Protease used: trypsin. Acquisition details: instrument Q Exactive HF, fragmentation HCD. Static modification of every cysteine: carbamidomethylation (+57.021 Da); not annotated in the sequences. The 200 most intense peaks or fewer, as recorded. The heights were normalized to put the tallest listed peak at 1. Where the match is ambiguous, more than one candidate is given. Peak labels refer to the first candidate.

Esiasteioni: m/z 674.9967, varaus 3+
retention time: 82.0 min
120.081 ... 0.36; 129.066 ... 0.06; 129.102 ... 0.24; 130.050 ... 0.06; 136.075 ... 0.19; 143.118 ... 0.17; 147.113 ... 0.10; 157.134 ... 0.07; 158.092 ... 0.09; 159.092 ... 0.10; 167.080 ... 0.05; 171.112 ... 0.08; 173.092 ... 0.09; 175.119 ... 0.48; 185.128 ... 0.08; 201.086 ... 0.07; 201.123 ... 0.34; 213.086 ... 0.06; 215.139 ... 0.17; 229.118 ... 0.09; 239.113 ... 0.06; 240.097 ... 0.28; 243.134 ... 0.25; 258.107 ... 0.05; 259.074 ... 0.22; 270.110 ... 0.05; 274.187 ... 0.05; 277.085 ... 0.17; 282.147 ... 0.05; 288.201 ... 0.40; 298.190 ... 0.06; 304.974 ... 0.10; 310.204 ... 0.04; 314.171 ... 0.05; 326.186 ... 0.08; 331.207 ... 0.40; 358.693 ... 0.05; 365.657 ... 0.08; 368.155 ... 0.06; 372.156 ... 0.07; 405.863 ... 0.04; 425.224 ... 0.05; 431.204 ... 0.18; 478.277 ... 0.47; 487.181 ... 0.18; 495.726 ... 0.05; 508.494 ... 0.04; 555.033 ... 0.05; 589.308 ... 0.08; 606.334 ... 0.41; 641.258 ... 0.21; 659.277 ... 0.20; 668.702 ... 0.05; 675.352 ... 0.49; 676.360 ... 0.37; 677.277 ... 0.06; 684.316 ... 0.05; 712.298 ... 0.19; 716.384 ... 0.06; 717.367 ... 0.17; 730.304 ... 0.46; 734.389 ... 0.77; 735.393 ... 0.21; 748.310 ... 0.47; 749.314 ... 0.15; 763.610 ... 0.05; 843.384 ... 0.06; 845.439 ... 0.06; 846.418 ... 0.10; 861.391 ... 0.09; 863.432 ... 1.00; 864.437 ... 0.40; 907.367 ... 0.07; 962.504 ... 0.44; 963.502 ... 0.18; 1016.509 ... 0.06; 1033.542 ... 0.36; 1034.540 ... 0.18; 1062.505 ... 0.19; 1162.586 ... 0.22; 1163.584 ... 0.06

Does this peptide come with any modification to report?
Yes, modified as follows: oxidation on M2.

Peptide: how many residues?
Its length is 18 residues.

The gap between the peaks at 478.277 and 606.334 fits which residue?
For a gap of 128.057, the match is glutamine (Q), with residue mass 128.059.

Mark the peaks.
120.081	immonium F
143.118	internal-AV-CO
157.134	internal-AL-CO
158.092	y1-NH3
171.112	internal-AV
173.092	internal-AT
175.119	y1
185.128	internal-AL
201.086	internal-EA
201.123	internal-LD-CO
213.086	b2-CH4SO
215.139	internal-LE-CO
229.118	internal-LD
240.097	internal-EQ-H2O
243.134	internal-LE
258.107	internal-EQ
259.074	b2-H2O
274.187	y2
277.085	b2
314.171	internal-ALE
331.207	y3
372.156	b3-H2O
478.277	y4
487.181	b4-H2O
589.308	y5-NH3
606.334	y5
659.277	b6-H2O
677.277	b6
684.316	b7-CH4SO
717.367	y6-NH3
730.304	b7-H2O
734.389	y6
735.393	y6 iso1
748.310	b7
749.314	b7 iso1
843.384	b8-H2O
846.418	y7-NH3
861.391	b8
863.432	y7
864.437	y7 iso1
962.504	y8
963.502	y8 iso1
1016.509	y9-NH3
1033.542	y9
1034.540	y9 iso1
1162.586	y10
1163.584	y10 iso1

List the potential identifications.
EM[Oxidation]LDATALEAVEQQFGVR - 99%

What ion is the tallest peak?
m/z 863.432 represents y7, namely the last 7 residues (EQQFGVR), charge 1+.

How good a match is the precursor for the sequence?
The mass error is -2.2 ppm, as the calculated m/z is 674.9982.